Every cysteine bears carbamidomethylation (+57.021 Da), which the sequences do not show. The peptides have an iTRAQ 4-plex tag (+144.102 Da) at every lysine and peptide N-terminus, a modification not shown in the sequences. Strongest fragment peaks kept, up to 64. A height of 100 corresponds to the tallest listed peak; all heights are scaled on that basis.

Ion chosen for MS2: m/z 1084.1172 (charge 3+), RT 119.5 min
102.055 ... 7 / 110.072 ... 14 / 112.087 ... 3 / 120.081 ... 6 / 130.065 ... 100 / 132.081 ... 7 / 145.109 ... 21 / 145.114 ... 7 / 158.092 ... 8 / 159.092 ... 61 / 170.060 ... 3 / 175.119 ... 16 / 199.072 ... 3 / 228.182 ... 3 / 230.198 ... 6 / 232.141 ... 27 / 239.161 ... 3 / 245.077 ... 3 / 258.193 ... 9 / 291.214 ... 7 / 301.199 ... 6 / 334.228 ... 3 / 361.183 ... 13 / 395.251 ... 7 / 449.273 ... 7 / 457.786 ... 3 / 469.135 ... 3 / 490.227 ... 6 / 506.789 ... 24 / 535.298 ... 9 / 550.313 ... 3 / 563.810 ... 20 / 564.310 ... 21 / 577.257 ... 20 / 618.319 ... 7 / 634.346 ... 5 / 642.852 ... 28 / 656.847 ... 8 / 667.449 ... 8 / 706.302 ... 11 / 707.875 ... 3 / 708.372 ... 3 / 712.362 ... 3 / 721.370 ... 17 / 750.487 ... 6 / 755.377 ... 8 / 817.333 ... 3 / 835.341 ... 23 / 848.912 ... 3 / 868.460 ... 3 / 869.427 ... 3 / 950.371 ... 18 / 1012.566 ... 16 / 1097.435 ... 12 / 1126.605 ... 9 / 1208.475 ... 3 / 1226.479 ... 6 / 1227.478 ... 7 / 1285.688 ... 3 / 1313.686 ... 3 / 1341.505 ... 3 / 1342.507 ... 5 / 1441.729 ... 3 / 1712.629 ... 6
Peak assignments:
- 175.119: y_1 +R
- 232.141: y_2 +G
- 361.183: y_3 +E
- 490.227: y_4 +E
- 577.257: y_5 +S
- 706.302: y_6 +E
- 835.341: y_7 +E
- 950.371: y_8 +D
- 1097.435: y_9 +F
- 1226.479: y_10 +E
- 1341.505: y_11 +D
- 258.193: b_1 +L
- 395.251: b_2 +H
- 667.449: b_3 +K
- 334.228: b_3++
- 449.273: b_5++ +TE
- 1012.566: b_6 +D
- 506.789: b_6++
- 535.298: b_7++ +G
- 1126.605: b_8 +G
- 563.810: b_8++
- 656.847: b_9++ +W
- 1441.729: b_10 +E
- 721.370: b_10++
- 158.092: y_1-NH3
- 817.333: y_7-H2O
- 1208.475: y_10-H2O
- 750.487: b_4-H2O
- 712.362: b_10-H2O++
- 848.912: b_12-H3PO4++
- 230.198: a_1
- 245.077: int(ED)
- 618.319: int(KTED)
- 102.055: immonium E
- 110.072: immonium H
- 112.087: immonium R-NH3
- 120.081: immonium F
- 159.092: immonium W
- 145.109: cleaved tag
- 564.310: b_8++ 13C
- 1227.478: y_10 13C
Likeliest peptide: LHKTEDGGWEWS(ph)DDEFDEESEEGR
Confidence in the match: firm
Monoisotopic mass: 3249.3292 Da; Intensity explained: 69%; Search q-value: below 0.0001; Observed mass: 3249.330 Da

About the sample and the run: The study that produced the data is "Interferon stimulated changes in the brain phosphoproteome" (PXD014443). The sample comes from Mus musculus. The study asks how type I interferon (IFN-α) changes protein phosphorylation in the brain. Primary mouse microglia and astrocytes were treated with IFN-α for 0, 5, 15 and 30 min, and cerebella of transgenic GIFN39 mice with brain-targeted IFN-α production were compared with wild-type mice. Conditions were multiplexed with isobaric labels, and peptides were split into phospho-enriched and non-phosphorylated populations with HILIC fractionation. Recorded for this sample: material: primary astrocytes; extract: singly phosphorylated peptides; fraction: 2. The digestion used trypsin. For these measurements the instrument was Q Exactive.